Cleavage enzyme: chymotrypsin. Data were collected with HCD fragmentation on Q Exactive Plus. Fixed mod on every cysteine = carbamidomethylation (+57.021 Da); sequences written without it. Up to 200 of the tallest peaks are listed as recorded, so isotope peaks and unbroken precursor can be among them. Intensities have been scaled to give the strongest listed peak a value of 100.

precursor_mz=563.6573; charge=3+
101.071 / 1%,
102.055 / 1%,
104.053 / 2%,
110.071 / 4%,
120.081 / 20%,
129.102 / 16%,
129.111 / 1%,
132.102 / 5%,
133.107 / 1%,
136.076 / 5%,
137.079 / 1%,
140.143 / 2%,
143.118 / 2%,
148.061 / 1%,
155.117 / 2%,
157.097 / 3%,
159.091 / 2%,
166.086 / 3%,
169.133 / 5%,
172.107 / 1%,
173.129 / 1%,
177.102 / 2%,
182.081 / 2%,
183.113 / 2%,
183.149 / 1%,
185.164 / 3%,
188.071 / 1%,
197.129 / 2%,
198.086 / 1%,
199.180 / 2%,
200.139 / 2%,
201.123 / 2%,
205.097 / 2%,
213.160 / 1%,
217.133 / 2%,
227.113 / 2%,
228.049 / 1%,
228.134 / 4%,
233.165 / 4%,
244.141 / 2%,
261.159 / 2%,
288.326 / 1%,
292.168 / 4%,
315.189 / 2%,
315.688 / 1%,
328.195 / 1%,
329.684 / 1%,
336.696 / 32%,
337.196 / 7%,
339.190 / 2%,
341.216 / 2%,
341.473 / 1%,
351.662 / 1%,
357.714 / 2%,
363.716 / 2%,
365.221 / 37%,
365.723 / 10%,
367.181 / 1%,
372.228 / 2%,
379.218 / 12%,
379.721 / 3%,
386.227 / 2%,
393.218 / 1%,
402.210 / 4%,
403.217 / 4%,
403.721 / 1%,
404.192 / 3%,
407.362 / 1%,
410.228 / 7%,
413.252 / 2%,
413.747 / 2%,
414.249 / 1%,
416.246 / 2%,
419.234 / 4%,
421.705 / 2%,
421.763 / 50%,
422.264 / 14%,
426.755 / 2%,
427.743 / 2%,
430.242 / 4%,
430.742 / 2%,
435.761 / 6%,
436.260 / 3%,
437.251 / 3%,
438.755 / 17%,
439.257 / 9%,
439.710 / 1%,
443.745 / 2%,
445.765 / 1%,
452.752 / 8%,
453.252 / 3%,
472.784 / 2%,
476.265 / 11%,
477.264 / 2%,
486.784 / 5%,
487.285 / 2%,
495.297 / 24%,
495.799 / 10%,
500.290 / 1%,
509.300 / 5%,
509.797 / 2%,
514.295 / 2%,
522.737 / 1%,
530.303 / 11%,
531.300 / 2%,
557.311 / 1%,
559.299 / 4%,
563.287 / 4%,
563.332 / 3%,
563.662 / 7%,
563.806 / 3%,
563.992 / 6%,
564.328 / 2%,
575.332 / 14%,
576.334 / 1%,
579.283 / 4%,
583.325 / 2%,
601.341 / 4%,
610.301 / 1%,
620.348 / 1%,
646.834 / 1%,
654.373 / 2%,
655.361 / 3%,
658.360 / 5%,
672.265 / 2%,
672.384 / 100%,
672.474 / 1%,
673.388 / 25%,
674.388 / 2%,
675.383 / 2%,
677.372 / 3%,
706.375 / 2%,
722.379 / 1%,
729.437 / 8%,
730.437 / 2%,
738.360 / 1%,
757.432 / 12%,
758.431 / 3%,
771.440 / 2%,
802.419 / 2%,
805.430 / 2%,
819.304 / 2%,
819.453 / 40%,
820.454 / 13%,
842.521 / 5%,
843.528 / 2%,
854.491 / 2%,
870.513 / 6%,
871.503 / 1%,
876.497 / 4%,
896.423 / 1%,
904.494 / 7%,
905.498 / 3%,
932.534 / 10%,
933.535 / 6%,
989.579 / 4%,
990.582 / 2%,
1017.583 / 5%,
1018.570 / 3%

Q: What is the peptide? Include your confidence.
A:
* SRSAKAGVIFPVGRML: 0.99

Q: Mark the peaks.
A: y1 at 132.102; y4 at 476.265; y5 at 575.332; y6 at 672.384; y6++ at 336.696; y7 at 819.453; y7++ at 410.228; y8 at 932.534; b2 at 244.141; b4 at 402.210; b5 at 530.303; b6 at 601.341; b7 at 658.360; b7++ at 329.684; b8 at 757.432; b8++ at 379.218; b9 at 870.513; b9++ at 435.761; b10 at 1017.583; b10++ at 509.300; y6-NH3 at 655.361; y7-NH3 at 802.419; b2-NH3 at 227.113; b6-H2O at 583.325; b6-H2O++ at 292.168; b9-H2O++ at 426.755; b10-H2O++ at 500.290; a8 at 729.437; a9 at 842.521; parent+++ at 563.662; internal GV-CO at 129.102; internal GV at 157.097; internal PV-CO at 169.133; internal VI-CO at 185.164; internal PV at 197.129; internal AK at 200.139; internal VI at 213.160; internal AGV at 228.134; internal IF-CO at 233.165; internal IF at 261.159; internal AKAG at 328.195; internal AGVI at 341.216; Imm-M at 104.053; Imm-F at 120.081; y1 M+1 at 133.107; y6++ M+1 at 337.196; b8++ M+1 at 379.721; b9++ M+1 at 436.260; y4 M+1 at 477.264; b10++ M+1 at 509.797; parent+++ M+1 at 563.992; parent+++ M+2 at 564.328; y5 M+1 at 576.334; y6 M+1 at 673.388; y6 M+2 at 674.388; a8 M+1 at 730.437; b8 M+1 at 758.431; y7 M+1 at 820.454; a9 M+1 at 843.528; y8 M+1 at 933.535

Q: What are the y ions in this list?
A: y1, y4, y5, y6, y7 and y8.

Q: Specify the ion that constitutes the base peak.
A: The peak at m/z 672.384 is the ion y6, which here means the last 6 residues (PVGRML), charge 1+.

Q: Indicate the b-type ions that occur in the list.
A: b2, b4, b5, b6, b7, b8, b9 and b10.

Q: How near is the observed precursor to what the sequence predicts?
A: That is an error of -3.3 ppm, since the calculated m/z is 563.6591.